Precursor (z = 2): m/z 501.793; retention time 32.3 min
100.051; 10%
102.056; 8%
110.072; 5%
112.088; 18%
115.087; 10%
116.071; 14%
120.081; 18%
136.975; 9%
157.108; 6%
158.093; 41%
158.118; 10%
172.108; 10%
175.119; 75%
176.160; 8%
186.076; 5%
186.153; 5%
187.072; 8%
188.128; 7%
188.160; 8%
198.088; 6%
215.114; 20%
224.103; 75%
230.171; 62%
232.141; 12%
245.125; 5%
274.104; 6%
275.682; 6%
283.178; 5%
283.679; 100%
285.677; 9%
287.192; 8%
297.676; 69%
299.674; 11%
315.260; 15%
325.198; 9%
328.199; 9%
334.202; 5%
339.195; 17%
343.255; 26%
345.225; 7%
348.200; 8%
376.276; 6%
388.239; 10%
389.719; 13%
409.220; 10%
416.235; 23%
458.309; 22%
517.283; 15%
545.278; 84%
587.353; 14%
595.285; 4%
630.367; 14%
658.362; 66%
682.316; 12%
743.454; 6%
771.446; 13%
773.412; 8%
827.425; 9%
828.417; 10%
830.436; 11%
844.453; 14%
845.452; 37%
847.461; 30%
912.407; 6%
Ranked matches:
  (+229.16)-GEELLGR: 0.70
  (+229.16)-GEELIGR: 0.25
Peak identities (first sequence): b3 (545.278), y1 (175.119), b4 (658.362), intact tag (230.171), y1-NH3 (158.093), b2 (416.235), y4 (458.309), y2-NH3 (215.114), Imm-R-NH3 (112.088), a3 (517.283), a4 (630.367), y5 (587.353), b5 (771.446), y2 (232.141), a2 (388.239), y3-NH3 (328.199), b1 (287.192), Imm-E (102.056), y3 (345.225), y1-H2O (157.108), a5 (743.454)

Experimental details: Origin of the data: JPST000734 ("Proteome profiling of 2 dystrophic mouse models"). Sampled organism(s): Mus musculus. Conditions of this sample: strain: C57BL/6 background; material: tibialis anterior muscle; health: mixed: healthy and Duchenne muscular dystrophy models; time: 16 weeks of age; multiplexed genotypes: wild type, mdx, mdx52 (3 mice each); fraction: IEF fraction 44. Protease for the digest: trypsin. Precursors were fragmented using HCD; instrument: Q Exactive.